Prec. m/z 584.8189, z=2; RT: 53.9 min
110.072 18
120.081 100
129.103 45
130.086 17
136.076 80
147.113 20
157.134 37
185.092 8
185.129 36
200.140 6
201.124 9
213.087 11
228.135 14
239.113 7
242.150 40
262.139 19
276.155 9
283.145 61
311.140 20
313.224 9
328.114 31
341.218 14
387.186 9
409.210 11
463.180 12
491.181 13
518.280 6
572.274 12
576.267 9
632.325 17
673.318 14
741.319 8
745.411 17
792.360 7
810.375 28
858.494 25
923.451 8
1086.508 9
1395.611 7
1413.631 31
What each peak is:
147.113	y1
276.155	y2
518.280	y4
632.325	y5
745.411	y6
858.494	y7
311.140	b2
129.103	y1-18
130.086	y1-17
387.186	y3-18
283.145	a2
200.140	internal-IN-28
228.135	internal-IN
120.081	imm(F)
136.076	imm(Y)
Assignment: FYLINLEEK (confidence 99%)
Molecular formula: C56H85N11O16
Mass error: +4.8 ppm
Intensity explained: 52%
Backbone bonds with an ion: 6 of 8
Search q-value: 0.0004
Order not shown by the fragments: F1-Y2, L6-E7
Another precursor seems to contribute: IAGVPDDYLHTYFDK [z=3] - b2 185.129, b3 242.150, y2 262.139, b4 341.218, y3 409.210, y4 572.274, y5 673.318, y6 810.375, y11 1413.631

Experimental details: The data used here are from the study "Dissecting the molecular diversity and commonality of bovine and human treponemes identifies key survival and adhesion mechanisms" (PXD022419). Sample conditions: organism: Treponema pedis; material: cell pellet. Digestion was done with trypsin. For these measurements the instrument was Q Exactive.